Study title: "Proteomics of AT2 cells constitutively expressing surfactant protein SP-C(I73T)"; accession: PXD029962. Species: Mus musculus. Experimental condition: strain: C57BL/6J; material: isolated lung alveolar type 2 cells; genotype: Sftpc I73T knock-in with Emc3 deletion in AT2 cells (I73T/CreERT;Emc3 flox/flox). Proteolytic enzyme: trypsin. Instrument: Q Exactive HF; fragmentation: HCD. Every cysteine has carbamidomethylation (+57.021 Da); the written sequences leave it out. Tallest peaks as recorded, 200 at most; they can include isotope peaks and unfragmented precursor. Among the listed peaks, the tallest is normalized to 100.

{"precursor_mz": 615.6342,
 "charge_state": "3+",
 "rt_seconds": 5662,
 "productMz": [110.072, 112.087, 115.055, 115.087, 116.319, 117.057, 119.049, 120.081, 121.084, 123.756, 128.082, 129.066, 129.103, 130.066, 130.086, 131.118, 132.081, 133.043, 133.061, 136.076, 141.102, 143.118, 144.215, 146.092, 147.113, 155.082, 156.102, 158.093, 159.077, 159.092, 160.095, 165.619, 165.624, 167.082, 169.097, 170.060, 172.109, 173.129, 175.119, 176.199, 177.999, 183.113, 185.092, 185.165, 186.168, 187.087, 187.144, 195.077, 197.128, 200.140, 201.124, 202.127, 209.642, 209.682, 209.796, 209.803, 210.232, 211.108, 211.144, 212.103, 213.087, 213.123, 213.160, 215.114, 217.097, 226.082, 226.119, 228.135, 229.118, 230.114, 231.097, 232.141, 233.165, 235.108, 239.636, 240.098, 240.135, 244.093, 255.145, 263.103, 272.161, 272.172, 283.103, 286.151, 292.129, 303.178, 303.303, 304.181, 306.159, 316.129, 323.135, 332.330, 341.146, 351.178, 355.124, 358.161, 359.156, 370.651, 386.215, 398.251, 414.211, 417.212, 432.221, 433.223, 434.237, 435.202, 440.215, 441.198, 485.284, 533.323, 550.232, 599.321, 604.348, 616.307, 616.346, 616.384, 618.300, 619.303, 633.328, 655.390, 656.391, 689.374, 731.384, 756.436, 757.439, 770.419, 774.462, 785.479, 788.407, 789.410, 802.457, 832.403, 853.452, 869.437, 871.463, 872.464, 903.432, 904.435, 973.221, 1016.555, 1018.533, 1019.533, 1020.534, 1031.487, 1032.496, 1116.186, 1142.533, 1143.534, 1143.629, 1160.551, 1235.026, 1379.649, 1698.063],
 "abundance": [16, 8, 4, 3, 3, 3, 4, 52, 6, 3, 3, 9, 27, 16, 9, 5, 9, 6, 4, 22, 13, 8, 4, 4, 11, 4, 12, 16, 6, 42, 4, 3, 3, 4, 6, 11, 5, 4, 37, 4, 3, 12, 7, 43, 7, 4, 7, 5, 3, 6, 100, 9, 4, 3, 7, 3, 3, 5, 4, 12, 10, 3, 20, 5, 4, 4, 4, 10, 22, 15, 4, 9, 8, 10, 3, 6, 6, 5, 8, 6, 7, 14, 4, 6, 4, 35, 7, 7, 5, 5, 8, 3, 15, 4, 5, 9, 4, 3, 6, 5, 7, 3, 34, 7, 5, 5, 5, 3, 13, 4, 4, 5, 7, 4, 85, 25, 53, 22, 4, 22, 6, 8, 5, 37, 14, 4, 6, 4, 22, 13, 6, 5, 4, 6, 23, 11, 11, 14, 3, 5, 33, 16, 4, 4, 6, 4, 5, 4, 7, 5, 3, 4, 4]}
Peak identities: 112.087 (immonium R-NH3) | 158.093 (y1-NH3) | 159.092 (immonium W) | 160.095 (immonium W iso1) | 175.119 (y1) | 201.124 (a2) | 202.127 (a2 iso1) | 211.108 (b2-H2O) | 215.114 (y2-NH3) | 229.118 (b2) | 232.141 (y2) | 286.151 (y3-NH3) | 303.178 (y3) | 304.181 (y3 iso1) | 341.146 (int(ETQ-H2O)) | 358.161 (b3) | 359.156 (int(ETQ)) | 414.211 (y4-H2O) | 432.221 (y4) | 433.223 (y4 iso1) | 441.198 (b4-H2O) | 618.300 (y5) | 619.303 (y5 iso1) | 731.384 (y6) | 788.407 (y7) | 789.410 (y7 iso1) | 903.432 (y8) | 1031.487 (y9) | 1142.533 (y10-NH3) | 1143.534 (y10-NH3 iso1)
Top hit: DIETQVQQDGLWEAGR
Match confidence: 99%
Modifications: none
Molecular formula: C78H121N23O29
Precursor mass error: +5.8 ppm
Intensity explained: 33%
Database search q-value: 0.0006
From protein: GDH/6PGL endoplasmic bifunctional protein (H6pd, Q8CFX1)
Species: Mus musculus
Another precursor seems to contribute: VLFDTGLVNPR (2+, m/z 615.85): 213.160 (b2) | 272.172 (y2) | 386.215 (y3) | 485.284 (y4) | 633.328 (b6) | 655.390 (y6) | 756.436 (y7) | 871.463 (y8) | 1018.533 (y9)